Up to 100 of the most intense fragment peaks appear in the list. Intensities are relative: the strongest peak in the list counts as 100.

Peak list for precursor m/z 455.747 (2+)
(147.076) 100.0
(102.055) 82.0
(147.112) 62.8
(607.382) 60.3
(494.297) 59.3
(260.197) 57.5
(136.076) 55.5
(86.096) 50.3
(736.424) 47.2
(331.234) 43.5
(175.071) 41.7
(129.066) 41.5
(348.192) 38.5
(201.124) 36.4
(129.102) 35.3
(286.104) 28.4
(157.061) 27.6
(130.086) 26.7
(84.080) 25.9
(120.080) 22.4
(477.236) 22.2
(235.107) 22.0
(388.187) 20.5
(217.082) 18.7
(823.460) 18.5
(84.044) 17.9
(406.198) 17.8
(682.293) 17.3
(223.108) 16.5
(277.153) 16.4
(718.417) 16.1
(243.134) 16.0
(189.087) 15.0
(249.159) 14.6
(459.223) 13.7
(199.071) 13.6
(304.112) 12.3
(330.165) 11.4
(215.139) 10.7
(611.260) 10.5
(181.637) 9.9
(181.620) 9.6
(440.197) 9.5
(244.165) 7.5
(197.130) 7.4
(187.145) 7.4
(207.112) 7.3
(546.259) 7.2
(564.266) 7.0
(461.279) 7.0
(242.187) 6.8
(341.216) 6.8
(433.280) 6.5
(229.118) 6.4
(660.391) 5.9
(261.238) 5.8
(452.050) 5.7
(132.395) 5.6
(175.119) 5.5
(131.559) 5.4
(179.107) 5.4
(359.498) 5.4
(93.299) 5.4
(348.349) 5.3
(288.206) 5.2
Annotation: y_1 (147.112) | y_2 (260.197) | y_3 (331.234) | y_4 (494.297) | y_5 (607.382) | y_6 (736.424) | y_7 (823.460) | b_2 (175.071) | b_3 (304.112) | y_1-H2O (129.102) | y_1-NH3 (130.086) | y_2-H2O (242.187) | y_6-H2O (718.417) | b_2-H2O (157.061) | b_3-H2O (286.104) | a_2 (147.076) | internal SE-CO (189.087) | internal SE-H2O (199.071) | internal YA-CO (207.112) | internal EL-CO (215.139) | internal SE (217.082) | internal YA (235.107) | internal EL (243.134) | internal LY-CO (249.159) | internal LY (277.153) | internal SEL (330.165) | internal LYA (348.192) | internal ELY-H2O (388.187) | internal ELY (406.198) | internal LYAL (461.279) | internal ELYA (477.236) | imm E-H2O (84.044) | imm K-NH3 (84.080) | imm L/I (86.096) | imm E (102.055) | imm Y (136.076)
Leading candidate: SSELYALK
ID confidence: near certain
Molecular formula: C41H67N9O14; Bonds covered: 7 of 7; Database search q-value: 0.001; Measured neutral mass: 909.479 Da; Order not fixed by the main ion series: none

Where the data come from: Taxonomy: Arabidopsis thaliana. Recorded for this sample: genotype: DCS3 overexpression (HA tag); treatment: immunoprecipitation bait DCS3 (HA tag). Proteins were proteolysed with trypsin. Recorded with HCD fragmentation (instrument: Orbitrap Fusion).